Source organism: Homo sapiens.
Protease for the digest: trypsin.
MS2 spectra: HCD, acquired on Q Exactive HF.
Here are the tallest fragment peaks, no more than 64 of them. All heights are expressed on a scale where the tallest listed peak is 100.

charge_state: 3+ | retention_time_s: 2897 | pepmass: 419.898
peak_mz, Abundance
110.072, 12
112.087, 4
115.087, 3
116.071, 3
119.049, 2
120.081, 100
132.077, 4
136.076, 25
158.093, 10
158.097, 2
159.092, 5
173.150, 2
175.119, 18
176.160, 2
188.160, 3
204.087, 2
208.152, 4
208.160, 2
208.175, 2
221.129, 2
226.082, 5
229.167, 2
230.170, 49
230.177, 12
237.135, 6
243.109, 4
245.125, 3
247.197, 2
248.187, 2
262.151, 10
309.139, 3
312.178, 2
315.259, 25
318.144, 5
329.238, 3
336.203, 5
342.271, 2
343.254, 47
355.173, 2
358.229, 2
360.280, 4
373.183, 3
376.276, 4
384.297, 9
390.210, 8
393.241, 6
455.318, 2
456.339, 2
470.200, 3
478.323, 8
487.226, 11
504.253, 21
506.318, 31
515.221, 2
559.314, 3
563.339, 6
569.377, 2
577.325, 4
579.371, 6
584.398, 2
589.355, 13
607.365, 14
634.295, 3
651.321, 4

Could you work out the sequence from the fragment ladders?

The neutral mass of the precursor (m/z 419.898, 3+) is 1256.672 Da.

y series read C-terminus first; origin at water plus a proton (19.018):
y1 175.119: +156.101 = R
y2 262.151: +87.032 = S
y3 390.210: +128.059 = Q
y4 504.253: +114.043 = N
y5 651.321: +147.068 = F
Gap between the last y ion and the whole peptide (MH+): 606.36 = unidentified residues

b series | from N-terminus | start H+ (1.007):
b1 343.254: +342.247 = L/I with the terminal +229.16
b2 506.318: +163.064 = Y
b3 607.365: +101.047 = T

Matched to (+229.16)-IYTFNQSR, 1256.672 Da calc. The mass differences alone cannot distinguish L from I.

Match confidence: 0.99
Annotated peaks: 112.087 imm. R-NH3; 120.081 imm. F; 136.076 imm. Y; 158.093 y1-NH3; 175.119 y1; 230.170 tag ion; 243.109 int(NQ); 245.125 y2-NH3; 262.151 y2; 315.259 a1; 343.254 b1; 373.183 y3-NH3; 390.210 y3; 478.323 a2; 487.226 y4-NH3; 504.253 y4; 506.318 b2; 579.371 a3; 589.355 b3-H2O; 607.365 b3; 634.295 y5-NH3; 651.321 y5